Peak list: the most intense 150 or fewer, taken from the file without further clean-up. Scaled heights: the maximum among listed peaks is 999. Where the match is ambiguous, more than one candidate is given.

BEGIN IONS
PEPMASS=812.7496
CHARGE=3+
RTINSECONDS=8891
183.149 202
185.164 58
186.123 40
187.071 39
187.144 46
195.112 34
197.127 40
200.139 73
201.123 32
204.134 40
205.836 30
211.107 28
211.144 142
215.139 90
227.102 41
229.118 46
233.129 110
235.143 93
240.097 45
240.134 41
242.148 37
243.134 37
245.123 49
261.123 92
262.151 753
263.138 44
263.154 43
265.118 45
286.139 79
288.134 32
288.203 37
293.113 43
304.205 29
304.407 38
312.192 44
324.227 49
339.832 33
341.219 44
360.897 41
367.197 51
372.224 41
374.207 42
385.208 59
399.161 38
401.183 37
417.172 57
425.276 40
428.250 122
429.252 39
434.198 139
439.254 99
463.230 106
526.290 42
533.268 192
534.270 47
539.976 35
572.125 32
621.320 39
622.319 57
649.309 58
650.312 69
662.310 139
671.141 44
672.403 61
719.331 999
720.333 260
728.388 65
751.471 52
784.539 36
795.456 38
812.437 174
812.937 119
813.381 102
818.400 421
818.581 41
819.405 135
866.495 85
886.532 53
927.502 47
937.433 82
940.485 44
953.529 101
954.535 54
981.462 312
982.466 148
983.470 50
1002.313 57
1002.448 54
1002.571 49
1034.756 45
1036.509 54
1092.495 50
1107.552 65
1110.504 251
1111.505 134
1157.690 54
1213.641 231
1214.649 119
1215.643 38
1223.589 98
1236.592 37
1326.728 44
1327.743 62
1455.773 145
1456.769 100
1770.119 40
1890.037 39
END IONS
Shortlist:
1. AKVEPLLDSPYIEYVGEVGDSR (99%)
Molecular formula: C109H170N26O37
Calculated monoisotopic mass: 2435.2220 Da
Mass error: +2.0 ppm
Bond coverage: 14 of 21
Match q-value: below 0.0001
Source protein: Glycosyl transferase, group 1 family protein (CT0839, Q8KE51)
Protein positions: 220-241
Neutral mass: 2435.227 Da
Residues the ladder does not order: A1-K2, V3-E4, P5-L7, P10-Y11, G19-D20, S21-R22
Labelled peaks: y2 (262.151), y4 (434.198), y5 (533.268), y6 (662.310), y7 (719.331), y8 (818.400), y9 (981.462), y10 (1110.504), y11 (1223.589), b2 (200.139), b4 (428.250), b7 (751.471), b8 (866.495), b9 (953.529), b11 (1213.641), b12 (1326.728), b13 (1455.773), b13^2 (728.388), y2-17 (245.123), y4-17 (417.172), y10-18 (1092.495), int. GE (187.071), int. VE-28 (201.123), int. VE-18 (211.107), int. IE-28 (215.139), int. EP (227.102), int. VE (229.118), int. PY-28 (233.129), int. YV-28 (235.143), int. IE (243.134), int. PY (261.123), int. YV (263.138), int. EY-28 (265.118), int. VGE (286.139), int. EY (293.113), int. PYI (374.207), int. VGEV (385.208), int. VEPL (439.254), int. PLLDS (526.290), y2 13C (263.154), b4 13C (429.252), y5 13C (534.270), y7 13C (720.333), y8 13C (819.405), b9 13C (954.535), y9 13C (982.466), y9 13C2 (983.470), y10 13C (1111.505), b11 13C (1214.649), b11 13C2 (1215.643), b12 13C (1327.743), b13 13C (1456.769)
Another precursor seems to contribute: IPLTIADSDPEKGTITIIAQGVGK (3+, m/z 813.12): y2 (204.134), b2 (211.144), b3 (324.227), b4 (425.276), y7 (672.403), y9 (886.532), y12 (1157.690)

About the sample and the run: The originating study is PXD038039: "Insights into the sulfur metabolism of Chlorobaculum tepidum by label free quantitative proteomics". Source species: Chlorobaculum tepidum TLS. Sample details: material: whole cell lysate; time: 20 hours post incubation. Digestion protease: trypsin. The fragments were produced by HCD.